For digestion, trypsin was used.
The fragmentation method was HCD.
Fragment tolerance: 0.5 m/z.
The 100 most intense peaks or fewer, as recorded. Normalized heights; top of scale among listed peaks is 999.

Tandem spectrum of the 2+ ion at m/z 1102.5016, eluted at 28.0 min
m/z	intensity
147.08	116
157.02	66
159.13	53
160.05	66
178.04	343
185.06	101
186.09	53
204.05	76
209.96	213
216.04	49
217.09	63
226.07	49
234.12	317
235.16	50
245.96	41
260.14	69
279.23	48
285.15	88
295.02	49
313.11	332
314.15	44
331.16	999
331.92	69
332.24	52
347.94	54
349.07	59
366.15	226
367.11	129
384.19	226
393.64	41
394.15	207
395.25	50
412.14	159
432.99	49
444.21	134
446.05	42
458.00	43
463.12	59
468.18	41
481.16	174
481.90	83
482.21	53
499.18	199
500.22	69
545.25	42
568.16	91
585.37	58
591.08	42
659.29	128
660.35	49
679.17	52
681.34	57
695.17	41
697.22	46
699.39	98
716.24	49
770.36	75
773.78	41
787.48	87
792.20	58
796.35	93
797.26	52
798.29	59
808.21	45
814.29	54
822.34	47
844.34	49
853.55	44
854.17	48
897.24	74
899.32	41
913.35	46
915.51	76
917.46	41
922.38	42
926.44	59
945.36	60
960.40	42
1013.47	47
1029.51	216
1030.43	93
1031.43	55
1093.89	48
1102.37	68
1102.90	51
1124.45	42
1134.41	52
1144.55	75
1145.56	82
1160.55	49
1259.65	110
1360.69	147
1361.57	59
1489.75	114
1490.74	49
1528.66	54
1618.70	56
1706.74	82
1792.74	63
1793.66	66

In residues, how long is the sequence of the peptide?
20 residues long.

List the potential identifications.
[Gln->pyro-Glu]-QNSVSSEETDDNKQNTLPSK 0.99

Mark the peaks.
y1 = 147.08, y2-H2O = 216.04, y2-NH3 = 217.09, b2 = 226.07, y2 = 234.12, a3 = 285.15, b3-H2O = 295.02, b3 = 313.11, y3 = 331.16, a4 = 384.19, b4-H2O = 394.15, b4 = 412.14, y4 = 444.21, b5-H2O = 481.16, b5 = 499.18, b5 iso1 = 500.22, y5 = 545.25, b6-H2O = 568.16, y6 = 659.29, y6 iso1 = 660.35, b7-H2O = 697.22, y7-NH3 = 770.36, y7 = 787.48, b8 = 844.34, y15^2 = 853.55, y8 = 915.51, b9 = 945.36, y9 = 1029.51, y9 iso1 = 1030.43, y10 = 1144.55, y11 = 1259.65, y12 = 1360.69, y12 iso1 = 1361.57, y13 = 1489.75, y13 iso1 = 1490.74, b14-NH3 = 1528.66, y14 = 1618.70, y16 = 1792.74, y16 iso1 = 1793.66

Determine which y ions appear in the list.
y1, y2, y3, y4, y5, y6, y7, y8, y9, y10, y11, y12, y13, y14, y15 and y16.